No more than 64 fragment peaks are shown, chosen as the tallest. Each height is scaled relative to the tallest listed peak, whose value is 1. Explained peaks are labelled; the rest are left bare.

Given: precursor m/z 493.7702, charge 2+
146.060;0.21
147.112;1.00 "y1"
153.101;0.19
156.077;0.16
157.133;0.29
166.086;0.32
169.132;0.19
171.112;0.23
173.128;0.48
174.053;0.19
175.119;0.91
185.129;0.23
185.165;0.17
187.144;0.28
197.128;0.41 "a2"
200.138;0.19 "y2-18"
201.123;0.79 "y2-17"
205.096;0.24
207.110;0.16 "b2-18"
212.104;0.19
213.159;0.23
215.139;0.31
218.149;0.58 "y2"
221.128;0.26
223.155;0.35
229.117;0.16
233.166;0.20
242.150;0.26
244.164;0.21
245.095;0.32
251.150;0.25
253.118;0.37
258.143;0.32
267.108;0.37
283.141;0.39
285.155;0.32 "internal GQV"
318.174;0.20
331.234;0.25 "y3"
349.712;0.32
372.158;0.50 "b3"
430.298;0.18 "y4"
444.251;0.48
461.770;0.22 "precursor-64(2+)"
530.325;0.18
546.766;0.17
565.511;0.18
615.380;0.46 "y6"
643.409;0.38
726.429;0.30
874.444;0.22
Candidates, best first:
- [Gln->pyro-Glu]-QLM[Oxidation]GQVLAK | 0.99
PTMs: cyclisation to pyroglutamate on the N-terminus and oxidation on M3; Formula: C43H75N11O13S; Theoretical neutral mass: 985.5267 Da; Explained intensity: 32%; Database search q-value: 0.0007; Species: Homo sapiens; Observed mass: 985.526 Da

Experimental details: The biological source of the sample is Homo sapiens. Sample conditions: material: cells; extract: streptavidin pull-down of biotinylated proteins. The peptides result from digestion with trypsin. Instrument for these spectra: Q Exactive HF. Multiply charged fragments may be listed at their singly charged m/z, since the data were charge-deconvoluted.